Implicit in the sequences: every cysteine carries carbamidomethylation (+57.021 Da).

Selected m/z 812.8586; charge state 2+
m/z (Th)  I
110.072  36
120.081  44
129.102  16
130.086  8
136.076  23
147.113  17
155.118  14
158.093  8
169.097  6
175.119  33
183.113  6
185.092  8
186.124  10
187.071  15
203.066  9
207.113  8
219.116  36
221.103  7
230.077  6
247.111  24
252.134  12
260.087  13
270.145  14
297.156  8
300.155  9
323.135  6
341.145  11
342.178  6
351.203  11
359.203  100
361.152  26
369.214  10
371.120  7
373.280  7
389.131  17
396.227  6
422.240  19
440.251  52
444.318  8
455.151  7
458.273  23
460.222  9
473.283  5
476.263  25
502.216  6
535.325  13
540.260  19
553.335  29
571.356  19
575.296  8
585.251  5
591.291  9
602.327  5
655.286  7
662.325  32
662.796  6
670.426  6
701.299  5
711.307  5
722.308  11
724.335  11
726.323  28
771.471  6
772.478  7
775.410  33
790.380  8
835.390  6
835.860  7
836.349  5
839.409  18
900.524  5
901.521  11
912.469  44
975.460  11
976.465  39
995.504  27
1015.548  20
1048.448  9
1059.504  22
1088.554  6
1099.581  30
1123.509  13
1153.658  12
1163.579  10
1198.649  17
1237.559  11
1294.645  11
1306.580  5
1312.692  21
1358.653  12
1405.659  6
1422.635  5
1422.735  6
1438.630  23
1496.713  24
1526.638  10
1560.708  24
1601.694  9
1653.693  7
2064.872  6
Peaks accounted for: 110.072 (imm. H) | 120.081 (imm. F) | 158.093 (y1-NH3) | 175.119 (y1) | 203.066 (b2) | 260.087 (b3) | 300.155 (GEL internal) | 371.120 (b4-H2O) | 389.131 (b4) | 476.263 (y4-CH4SO) | 502.216 (b5) | 540.260 (y4) | 585.251 (b6-CH4SO) | 591.291 (y5-CH4SO) | 655.286 (y5) | 662.325 (y6-CH4SO) | 722.308 (b7-CH4SO) | 726.323 (y6) | 775.410 (y7-CH4SO) | 835.390 (b8-CH4SO) | 839.409 (y7) | 912.469 (y8-CH4SO) | 976.465 (y8) | 1059.504 (y9-CH4SO) | 1123.509 (y9) | 1358.653 (y12-CH4SO)
Rank 1: SDGELM[+15.9949]HLADFM[+15.9949]AR (0.99)
Modifications: oxidation on M6 and oxidation on M12; Chemical formula: C67H105N19O24S2; Measured neutral mass: 1623.703 Da; Order taken from the database: S1-D2, F11-A13

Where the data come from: Species listed for the study: Spodoptera frugiperda and Trichoplusia ni. Sample details: strain: Sf21; material: cells; extract: tryptic peptides, high pH reversed-phase prefractionated; method: MaxQuant Andromeda peak list, HCD FTMS. The proteins had been digested by trypsin. These are deconvoluted peaks, so an ion of higher charge, the precursor included, can appear at its 1+ m/z.